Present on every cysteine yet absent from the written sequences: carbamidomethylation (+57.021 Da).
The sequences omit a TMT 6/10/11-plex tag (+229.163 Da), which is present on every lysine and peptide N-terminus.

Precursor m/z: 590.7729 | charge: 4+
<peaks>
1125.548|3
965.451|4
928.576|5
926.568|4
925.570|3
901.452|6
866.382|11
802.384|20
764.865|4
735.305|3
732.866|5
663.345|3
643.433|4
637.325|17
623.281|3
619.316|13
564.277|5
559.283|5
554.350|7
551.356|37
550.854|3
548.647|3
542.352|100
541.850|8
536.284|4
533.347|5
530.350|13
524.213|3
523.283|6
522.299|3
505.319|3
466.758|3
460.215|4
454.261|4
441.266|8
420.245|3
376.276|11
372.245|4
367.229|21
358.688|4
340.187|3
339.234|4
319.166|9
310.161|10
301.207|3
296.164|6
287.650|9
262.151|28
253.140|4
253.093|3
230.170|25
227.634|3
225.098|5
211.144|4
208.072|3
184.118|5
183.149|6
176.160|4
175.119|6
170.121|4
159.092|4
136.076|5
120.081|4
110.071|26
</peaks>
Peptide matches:
1) HSS(ph)NPPLESHVGWVM(ox)DSR 98%
Modified residues: phosphorylation on S3 and oxidation on M15 | Chemical formula: C95[13C]4H152N28[15N]O34PS | Monoisotopic mass: 2359.0619 Da | Error: +0.2 ppm | Bond coverage: 10 of 17 | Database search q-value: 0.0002 | Neutral mass: 2359.062 Da | Residues the ladder does not order: S3-N4, P6-H10, G12-W13, M15-D16
Fragment ions:
* 110.071 = imm. H
* 159.092 = imm. W
* 175.119 = y1
* 184.118 = b1++
* 227.634 = b2++
* 230.170 = tag ion
* 262.151 = y2
* 319.166 = b4-H3PO4++
* 339.234 = a1
* 340.187 = int. PLE
* 367.229 = b1
* 454.261 = b2
* 460.215 = y4-CH4SO
* 523.283 = b3-H3PO4
* 524.213 = y4
* 559.283 = y5-CH4SO
* 564.277 = int. PLESH
* 623.281 = y5
* 637.325 = b4-H3PO4
* 663.345 = int. PLESHV
* 732.866 = y13-CH4SO++
* 735.305 = b4
* 764.865 = y13++
* 802.384 = y7-CH4SO
* 866.382 = y7
* 901.452 = y8-CH4SO
* 965.451 = y8
* 1125.548 = y10-CH4SO

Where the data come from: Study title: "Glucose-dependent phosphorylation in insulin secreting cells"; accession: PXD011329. organism=Rattus norvegicus. Recorded for this sample: strain: INS-1E; material: cell lysate; medium: Krebs-Ringer bicarbonate HEPES buffer; extract: TiO2 phosphopeptide-enriched; multiplexed conditions: high glucose 16.7 mM and low glucose 2.5 mM at 5, 30 and 60 min. Proteolytic enzyme: trypsin. Instrument | LTQ Orbitrap Elite.